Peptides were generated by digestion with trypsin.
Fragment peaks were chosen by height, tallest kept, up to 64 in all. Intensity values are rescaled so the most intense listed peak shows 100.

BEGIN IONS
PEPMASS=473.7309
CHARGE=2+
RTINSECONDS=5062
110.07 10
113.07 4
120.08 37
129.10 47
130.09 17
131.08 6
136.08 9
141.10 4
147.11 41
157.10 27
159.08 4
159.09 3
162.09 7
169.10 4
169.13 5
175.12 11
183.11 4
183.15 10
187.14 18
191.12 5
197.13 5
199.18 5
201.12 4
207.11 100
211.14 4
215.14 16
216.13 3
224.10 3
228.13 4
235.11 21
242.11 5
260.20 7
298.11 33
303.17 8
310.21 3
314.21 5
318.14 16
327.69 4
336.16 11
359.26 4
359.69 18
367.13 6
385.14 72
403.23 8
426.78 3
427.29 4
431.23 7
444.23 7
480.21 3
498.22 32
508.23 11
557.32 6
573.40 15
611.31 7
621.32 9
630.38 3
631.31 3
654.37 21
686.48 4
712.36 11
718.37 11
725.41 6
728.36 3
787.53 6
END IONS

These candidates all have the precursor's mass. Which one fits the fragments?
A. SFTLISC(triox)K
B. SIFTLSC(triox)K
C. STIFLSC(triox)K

Answer: A

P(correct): 90%
Matched peaks:
147.11,y1
298.11,y2
385.14,y3
498.22,y4
611.31,y5
712.36,y6
235.11,b2
336.16,b3
129.10,y1-18
130.09,y1-17
367.13,y3-18
480.21,y4-18
318.14,b3-18
431.23,b4-18
207.11,a2
183.11,internal-IS-18
187.14,internal-TL-28
197.13,internal-TL-18
201.12,internal-IS
215.14,internal-TL
314.21,internal-LIS
120.08,F immonium